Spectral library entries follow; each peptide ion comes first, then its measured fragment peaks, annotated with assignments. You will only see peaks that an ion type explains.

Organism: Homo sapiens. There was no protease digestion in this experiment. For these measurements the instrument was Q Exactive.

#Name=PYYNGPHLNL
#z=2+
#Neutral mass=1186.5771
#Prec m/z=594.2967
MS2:
- 228.134 6.45 y2-H2O
- 229.118 16.75 y2-NH3
- 233.128 100.00 a2
- 235.118 5.40 internal PH
- 246.145 7.91 y2
- 261.123 44.12 b2
- 424.183 7.21 b3
- 528.745 4.95 b9++
- 650.360 11.25 y6
- 764.404 19.29 y7
- 829.360 47.85 b7
- 910.435 9.16 y8-NH3
- 914.451 5.98 a8
- 927.467 49.05 y8
- 942.451 10.90 b8
- 1073.506 4.87 y9-NH3
- 1090.529 36.33 y9
Match probability: 99%